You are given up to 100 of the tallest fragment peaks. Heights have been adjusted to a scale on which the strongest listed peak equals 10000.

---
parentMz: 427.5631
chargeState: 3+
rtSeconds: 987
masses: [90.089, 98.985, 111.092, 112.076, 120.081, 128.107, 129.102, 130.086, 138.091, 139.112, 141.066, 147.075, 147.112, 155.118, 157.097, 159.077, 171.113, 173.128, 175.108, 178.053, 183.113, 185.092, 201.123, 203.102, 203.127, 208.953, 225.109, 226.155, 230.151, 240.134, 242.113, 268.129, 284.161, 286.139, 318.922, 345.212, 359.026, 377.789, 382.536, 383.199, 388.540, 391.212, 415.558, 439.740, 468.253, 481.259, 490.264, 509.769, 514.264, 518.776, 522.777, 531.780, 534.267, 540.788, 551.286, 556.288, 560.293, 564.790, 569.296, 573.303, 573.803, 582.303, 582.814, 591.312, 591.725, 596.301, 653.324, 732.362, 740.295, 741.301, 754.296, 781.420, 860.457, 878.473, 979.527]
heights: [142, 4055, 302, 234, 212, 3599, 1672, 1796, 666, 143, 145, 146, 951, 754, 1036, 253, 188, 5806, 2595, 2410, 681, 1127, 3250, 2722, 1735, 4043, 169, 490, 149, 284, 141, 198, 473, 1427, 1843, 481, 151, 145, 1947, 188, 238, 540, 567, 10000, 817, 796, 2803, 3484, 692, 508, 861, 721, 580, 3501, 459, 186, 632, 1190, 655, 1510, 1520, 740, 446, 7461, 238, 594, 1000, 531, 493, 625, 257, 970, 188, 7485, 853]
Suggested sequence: VTTTPKN(-17.03)GPGPTK
Probability correct: 70%
Next best: other (30%)
Peak identities: 147.112: y1, 345.212: y3, 653.324: y7, 781.420: y8, 391.212: y8(2+), 878.473: y9, 439.740: y9(2+), 979.527: y10, 490.264: y10(2+), 540.788: y11(2+), 591.312: y12(2+), 201.123: b2, 129.102: y1-18, 130.086: y1-17, 230.151: y2-18, 860.457: y9-18, 481.259: y10-18(2+), 531.780: y11-18(2+), 582.303: y12-18(2+), 183.113: b2-18, 284.161: b3-18, 173.128: a2, 175.108: TT-28 internal, 185.092: TT-18 internal, 203.102: TT internal, 226.155: PK internal, 534.267: PKN(-17.03)GPG internal

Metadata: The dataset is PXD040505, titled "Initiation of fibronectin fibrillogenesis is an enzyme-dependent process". Sampled organism(s): Homo sapiens. Peptides were produced with trypsin as the protease. The peptide ions were fragmented by HCD.